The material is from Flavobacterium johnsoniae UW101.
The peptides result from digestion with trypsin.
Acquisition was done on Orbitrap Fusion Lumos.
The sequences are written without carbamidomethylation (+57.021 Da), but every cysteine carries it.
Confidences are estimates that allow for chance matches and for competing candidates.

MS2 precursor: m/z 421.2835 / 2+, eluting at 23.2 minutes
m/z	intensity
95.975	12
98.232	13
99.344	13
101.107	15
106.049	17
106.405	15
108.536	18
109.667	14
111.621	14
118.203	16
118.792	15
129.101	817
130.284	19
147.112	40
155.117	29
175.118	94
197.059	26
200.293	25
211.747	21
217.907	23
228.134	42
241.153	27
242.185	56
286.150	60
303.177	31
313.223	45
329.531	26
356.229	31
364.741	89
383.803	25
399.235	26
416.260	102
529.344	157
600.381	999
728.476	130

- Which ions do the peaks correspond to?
  600.381 = y5, 529.344 = y4, 728.476 = y6, 416.260 = y3, 175.118 = y1, 364.741 = y6²⁺, 286.150 = y2-NH3, 242.185 = b2, 313.223 = b3, 356.229 = y6-NH3²⁺, 303.177 = y2, 399.235 = y3-NH3, 101.107 = Imm-K

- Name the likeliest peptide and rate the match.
  IKAIIQR
How sure: firm

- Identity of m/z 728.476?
  The identity of the m/z 728.476 peak is y6: the last 6 residues (KAIIQR), charge 1+.

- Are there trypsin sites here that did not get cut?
  Count: 1. Location: after K2.

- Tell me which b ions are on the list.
  b2 and b3.

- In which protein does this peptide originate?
  Two component transcriptional regulator, winged helix family (Fjoh_3460, A5FEA3), residues 117 to 123.